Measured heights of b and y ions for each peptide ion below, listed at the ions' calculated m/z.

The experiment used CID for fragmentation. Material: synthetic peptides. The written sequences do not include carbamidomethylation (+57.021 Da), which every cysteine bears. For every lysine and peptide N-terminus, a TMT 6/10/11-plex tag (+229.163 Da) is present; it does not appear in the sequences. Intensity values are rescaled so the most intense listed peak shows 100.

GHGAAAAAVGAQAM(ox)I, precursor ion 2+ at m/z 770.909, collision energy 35
#1 631.844 , 100.00 (b(13)^2)
#2 705.360 , 77.98 (y(7))
#3 935.526 , 72.02 (b(9))
#4 596.325 , 36.01 (b(12)^2)
#5 836.458 , 35.01 (b(8))
#6 1063.585 , 27.00 (b(11))
#7 694.383 , 20.00 (b(6))
#8 1191.643 , 18.01 (b(12))
#9 606.292 , 17.00 (y(6))
#10 496.777 , 16.00 (b(10)^2)
#11 623.346 , 14.00 (b(5))
#12 418.732 , 12.00 (b(8)^2)
#13 992.547 , 12.00 (b(10))
#14 532.296 , 11.00 (b(11)^2)
#15 1262.680 , 11.00 (b(13))
#16 468.267 , 9.00 (b(9)^2)
#17 350.174 , 8.00 (y(3))
#18 383.214 , 6.00 (b(7)^2)
#19 279.137 , 5.00 (y(2))
#20 478.233 , 5.00 (y(4))
#21 847.434 , 5.00 (y(9))
#22 424.251 , 4.00 (b(2))
#23 549.270 , 4.00 (y(5))
#24 552.309 , 4.00 (b(4))
#25 918.471 , 3.00 (y(10))
#26 1117.567 , 3.00 (y(13))
#27 481.272 , 2.00 (b(3))
#28 989.508 , 2.00 (y(11))

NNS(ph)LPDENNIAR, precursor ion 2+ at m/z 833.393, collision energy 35
#1 928.448 , 100.00 (y(8))
#2 716.369 , 91.99 (y(6))
#3 1041.532 , 66.99 (y(9))
#4 950.418 , 35.01 (b(6))
#5 587.326 , 24.00 (y(5))
#6 458.256 , 14.00 (b(2))
#7 473.283 , 9.00 (y(4))
#8 738.339 , 9.00 (b(4))
#9 1079.461 , 9.00 (b(7))
#10 344.213 , 8.00 (b(1))
#11 661.790 , 6.00 (y(11)^2)
#12 1491.668 , 6.00 (b(11))
#13 1193.504 , 4.00 (b(8))
#14 1208.531 , 4.00 (y(10))
#15 1322.574 , 4.00 (y(11))
#16 1420.631 , 4.00 (b(10))
#17 359.240 , 3.00 (y(3))
#18 1307.547 , 3.00 (b(9))
#19 604.769 , 2.00 (y(10)^2)
#20 625.254 , 2.00 (b(3))
#21 835.391 , 2.00 (b(5))
#22 246.156 , 1.00 (y(2))

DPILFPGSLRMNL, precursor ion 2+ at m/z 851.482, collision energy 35
#1 1357.766 , 100.00 (y(12))
#2 785.934 , 81.01 (b(12)^2)
#3 345.197 , 66.02 (b(1))
#4 887.477 , 64.99 (y(8))
#5 815.486 , 50.98 (b(5))
#6 668.418 , 34.01 (b(4))
#7 1034.545 , 31.01 (y(9))
#8 679.387 , 21.00 (y(12)^2)
#9 1147.629 , 18.01 (y(10))
#10 555.334 , 17.00 (b(3))
#11 663.393 , 13.00 (b(10)^2)
#12 728.913 , 11.00 (b(11)^2)
#13 630.860 , 9.00 (y(11)^2)
#14 790.424 , 8.00 (y(7))
#15 574.318 , 4.00 (y(10)^2)
#16 442.250 , 3.00 (b(2))
#17 1056.593 , 3.00 (b(8))
#18 1169.677 , 3.00 (b(9))
#19 444.242 , 2.00 (y(8)^2)
#20 517.776 , 2.00 (y(9)^2)
#21 533.286 , 2.00 (y(4))
#22 646.370 , 2.00 (y(5))
#23 733.403 , 2.00 (y(6))
#24 912.539 , 2.00 (b(6))
#25 969.561 , 2.00 (b(7))
#26 1260.713 , 2.00 (y(11))
#27 395.716 , 1.00 (y(7)^2)

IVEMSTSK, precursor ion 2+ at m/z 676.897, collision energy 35
#1 1010.539 , 100.00 (y(7))
#2 571.365 , 77.98 (b(3))
#3 782.428 , 68.02 (y(5))
#4 651.387 , 62.99 (y(4))
#5 343.254 , 62.01 (b(1))
#6 911.471 , 62.01 (y(6))
#7 442.323 , 37.01 (b(2))
#8 702.406 , 33.01 (b(4))
#9 564.355 , 27.00 (y(3))
#10 463.308 , 24.00 (y(2))
#11 376.276 , 20.00 (y(1))
#12 789.438 , 18.99 (b(5))
#13 890.485 , 15.00 (b(6))
#14 977.518 , 8.00 (b(7))
#15 505.773 , 2.00 (y(7)^2)

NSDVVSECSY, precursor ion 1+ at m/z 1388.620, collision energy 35
#1 546.272 , 100.00 (b(3))
#2 744.409 , 89.99 (b(5))
#3 960.484 , 64.99 (b(7))
#4 645.341 , 62.99 (b(4))
#5 1120.514 , 47.00 (b(8))
#6 1207.546 , 38.99 (b(9))
#7 831.441 , 29.00 (b(6))
#8 431.245 , 5.00 (b(2))

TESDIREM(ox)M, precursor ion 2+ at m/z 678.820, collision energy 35
#1 662.319 , 100.00 (b(4))
#2 695.321 , 64.99 (y(5))
#3 604.295 , 6.00 (b(8)^2)
#4 460.260 , 4.00 (b(2))
#5 530.777 , 4.00 (b(7)^2)
#6 775.404 , 4.00 (b(5))
#7 897.380 , 4.00 (y(7))
#8 466.256 , 3.00 (b(6)^2)
#9 513.715 , 2.00 (y(8)^2)
#10 582.237 , 2.00 (y(4))
#11 1026.423 , 2.00 (y(8))
#12 331.218 , 1.00 (b(1))
#13 547.292 , 1.00 (b(3))

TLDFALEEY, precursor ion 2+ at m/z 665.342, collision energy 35
#1 890.518 , 100.00 (b(6))
#2 1019.561 , 71.08 (b(7))
#3 777.434 , 50.00 (b(5))
#4 1148.604 , 21.06 (b(8))
#5 311.124 , 15.79 (y(2))
#6 440.166 , 15.79 (y(3))
#7 553.250 , 10.53 (y(4))
#8 706.397 , 10.53 (b(4))
#9 559.329 , 7.90 (b(3))
#10 624.288 , 7.90 (y(5))
#11 444.302 , 5.27 (b(2))
#12 771.356 , 2.63 (y(6))